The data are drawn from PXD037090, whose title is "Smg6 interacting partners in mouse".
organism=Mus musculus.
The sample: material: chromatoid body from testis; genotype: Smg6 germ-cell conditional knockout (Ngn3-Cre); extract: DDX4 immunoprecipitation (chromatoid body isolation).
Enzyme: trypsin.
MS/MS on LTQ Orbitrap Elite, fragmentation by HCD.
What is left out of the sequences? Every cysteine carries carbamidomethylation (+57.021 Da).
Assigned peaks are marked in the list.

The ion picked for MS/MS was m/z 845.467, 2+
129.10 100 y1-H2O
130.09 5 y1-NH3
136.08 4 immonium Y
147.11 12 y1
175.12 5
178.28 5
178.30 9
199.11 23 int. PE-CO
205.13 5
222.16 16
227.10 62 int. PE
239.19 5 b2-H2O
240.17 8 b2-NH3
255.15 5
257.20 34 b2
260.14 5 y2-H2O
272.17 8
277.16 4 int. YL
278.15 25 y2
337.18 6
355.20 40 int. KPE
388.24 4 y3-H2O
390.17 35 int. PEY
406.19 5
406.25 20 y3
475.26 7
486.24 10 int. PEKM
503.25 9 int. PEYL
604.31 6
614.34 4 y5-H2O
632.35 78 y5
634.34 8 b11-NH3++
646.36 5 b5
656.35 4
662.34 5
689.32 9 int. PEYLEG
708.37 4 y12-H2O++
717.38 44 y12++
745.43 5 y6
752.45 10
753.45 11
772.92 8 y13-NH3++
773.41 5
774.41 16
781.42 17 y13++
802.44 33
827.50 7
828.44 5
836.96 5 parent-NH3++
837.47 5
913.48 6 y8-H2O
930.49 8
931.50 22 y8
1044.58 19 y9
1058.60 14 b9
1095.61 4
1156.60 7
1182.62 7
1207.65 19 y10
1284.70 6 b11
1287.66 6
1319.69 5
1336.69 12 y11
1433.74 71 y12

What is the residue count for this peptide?
Residue count: 14.

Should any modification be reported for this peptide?
No modifications to list.

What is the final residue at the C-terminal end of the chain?
Lysine, K.

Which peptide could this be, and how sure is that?
1. KKPEYLEGLPEKMK | firm, 99%